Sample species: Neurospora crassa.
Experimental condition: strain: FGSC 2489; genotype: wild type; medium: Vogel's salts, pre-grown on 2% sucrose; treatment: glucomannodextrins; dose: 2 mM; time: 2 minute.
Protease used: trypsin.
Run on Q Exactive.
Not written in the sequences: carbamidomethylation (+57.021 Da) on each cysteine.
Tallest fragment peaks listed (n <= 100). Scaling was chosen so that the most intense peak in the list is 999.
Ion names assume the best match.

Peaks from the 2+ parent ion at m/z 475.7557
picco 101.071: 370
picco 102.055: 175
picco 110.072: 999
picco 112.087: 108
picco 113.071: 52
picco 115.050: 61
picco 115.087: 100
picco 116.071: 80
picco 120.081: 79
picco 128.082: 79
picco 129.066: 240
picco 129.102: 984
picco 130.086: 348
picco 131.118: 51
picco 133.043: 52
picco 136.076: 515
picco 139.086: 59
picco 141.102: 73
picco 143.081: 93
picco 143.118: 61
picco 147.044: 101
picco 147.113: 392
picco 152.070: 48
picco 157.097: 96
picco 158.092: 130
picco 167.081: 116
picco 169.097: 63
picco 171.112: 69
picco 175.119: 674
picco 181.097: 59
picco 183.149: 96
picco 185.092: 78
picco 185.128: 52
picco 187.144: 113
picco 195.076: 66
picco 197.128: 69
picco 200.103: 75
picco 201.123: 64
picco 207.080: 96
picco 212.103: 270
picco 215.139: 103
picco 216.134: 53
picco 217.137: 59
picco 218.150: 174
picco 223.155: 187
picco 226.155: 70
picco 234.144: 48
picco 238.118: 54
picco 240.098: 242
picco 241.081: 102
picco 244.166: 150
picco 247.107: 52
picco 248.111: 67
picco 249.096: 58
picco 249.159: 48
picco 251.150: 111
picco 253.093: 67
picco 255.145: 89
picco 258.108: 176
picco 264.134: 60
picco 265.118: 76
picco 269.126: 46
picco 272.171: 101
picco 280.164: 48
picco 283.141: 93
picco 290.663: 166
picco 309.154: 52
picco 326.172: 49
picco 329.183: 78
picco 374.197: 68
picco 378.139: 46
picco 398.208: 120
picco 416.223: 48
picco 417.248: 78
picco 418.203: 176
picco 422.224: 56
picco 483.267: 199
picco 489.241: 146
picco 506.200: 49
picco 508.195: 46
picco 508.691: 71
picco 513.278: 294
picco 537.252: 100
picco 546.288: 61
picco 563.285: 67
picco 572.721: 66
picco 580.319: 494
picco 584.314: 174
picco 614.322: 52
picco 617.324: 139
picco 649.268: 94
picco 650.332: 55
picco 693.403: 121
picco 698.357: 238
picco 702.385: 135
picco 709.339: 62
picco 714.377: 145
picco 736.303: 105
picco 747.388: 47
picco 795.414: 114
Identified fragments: 175.119 is y1, 272.171 is y2, 483.267 is y4, 580.319 is y5, 290.663 is y5^2, 693.403 is y6, 258.108 is b2, 158.092 is y1-NH3, 255.145 is y2-NH3, 240.098 is b2-H2O, 241.081 is b2-NH3, 102.055 is a1, 309.154 is int(PPN), 101.071 is immonium Q, 112.087 is immonium R-NH3
Matches: {"EQLPPNPR": 0.95}
Molecular formula: C41H67N13O13
Calculated monoisotopic mass: 949.4981 Da
Mass error: -1.3 ppm
Matched intensity: 23%
Backbone bonds with an ion: 5 of 7
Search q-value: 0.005
Taxon: Neurospora crassa